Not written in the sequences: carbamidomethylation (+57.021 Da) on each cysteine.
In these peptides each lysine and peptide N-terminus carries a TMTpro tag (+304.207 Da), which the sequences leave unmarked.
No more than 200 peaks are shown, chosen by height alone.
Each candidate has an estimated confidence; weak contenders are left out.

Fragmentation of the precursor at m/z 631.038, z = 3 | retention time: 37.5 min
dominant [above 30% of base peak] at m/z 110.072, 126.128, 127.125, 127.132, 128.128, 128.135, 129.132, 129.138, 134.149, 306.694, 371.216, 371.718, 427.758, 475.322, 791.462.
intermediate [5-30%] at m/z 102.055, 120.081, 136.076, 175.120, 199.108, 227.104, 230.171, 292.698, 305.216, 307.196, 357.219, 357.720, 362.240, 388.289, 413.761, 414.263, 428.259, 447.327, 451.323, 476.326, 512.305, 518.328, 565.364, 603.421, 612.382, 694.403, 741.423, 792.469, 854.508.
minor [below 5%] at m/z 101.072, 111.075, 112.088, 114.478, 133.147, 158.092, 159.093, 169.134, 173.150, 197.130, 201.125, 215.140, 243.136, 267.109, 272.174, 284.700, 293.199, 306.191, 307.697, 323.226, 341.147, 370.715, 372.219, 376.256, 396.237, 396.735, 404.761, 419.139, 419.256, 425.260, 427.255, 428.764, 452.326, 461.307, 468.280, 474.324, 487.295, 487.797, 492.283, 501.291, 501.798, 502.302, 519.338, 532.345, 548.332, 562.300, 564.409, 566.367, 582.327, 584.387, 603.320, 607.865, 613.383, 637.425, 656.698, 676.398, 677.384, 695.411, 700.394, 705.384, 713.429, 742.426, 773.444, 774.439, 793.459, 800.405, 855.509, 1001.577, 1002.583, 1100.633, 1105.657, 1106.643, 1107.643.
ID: GIHELFVPENK [very strong]
Modifications: only the fixed ones
Molecular formula: C75[13C]14H141N17[15N]4O23
Calculated mass: 1890.0860 Da
Intensity explained: 85%
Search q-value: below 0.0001
Order not fixed by the main ion series: none
Labelled peaks:
371.216 b4++
126.128 reporter ion
306.694 b3++
128.128 reporter ion
127.125 reporter ion
134.149 reporter ion
127.132 reporter ion
110.072 immonium H
129.132 reporter ion
129.138 reporter ion
128.135 reporter ion
475.322 b2
371.718 b4++ 13C
427.758 b5++
791.462 y4
307.196 b3++ 13C
428.259 b5++ 13C
451.323 y1
565.364 y2
612.382 b3
792.469 y4 13C
741.423 b4
305.216 tag ion
120.081 immonium F
694.403 y3
447.327 a2
476.326 b2 13C
362.240 b1
102.055 immonium E
199.108 int. PE-CO
854.508 b5
227.104 int. PE
613.383 b3 13C
566.367 y2 13C
396.237 y4++
501.291 b6++
372.219 b4++ 13C2
452.326 y1 13C
695.411 y3 13C
584.387 a3
1001.577 b6
742.426 b4 13C
428.764 b5++ 13C2
243.136 int. EL
501.798 b6++ 13C
396.735 y4++ 13C
855.509 b5 13C
677.384 y3-NH3
215.140 int. EL-CO
111.075 immonium H 13C
133.147 reporter ion
341.147 int. PEN
713.429 a4
676.398 y3-H2O
267.109 int. HE
700.394 y9-NH3++
773.444 y4-H2O
307.697 b3++ 13C2
169.134 int. VP-CO
1100.633 b7
1002.583 b6 13C
492.283 b6-H2O++
502.302 b6++ 13C2
197.130 int. VP
548.332 y2-NH3

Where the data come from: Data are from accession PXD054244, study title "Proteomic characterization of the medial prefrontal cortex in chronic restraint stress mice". Material from Mus musculus was analysed. Recorded for this sample: material: medial prefrontal cortex. Enzymatic digestion was performed using trypsin. Note that the instrument was Orbitrap Fusion Lumos.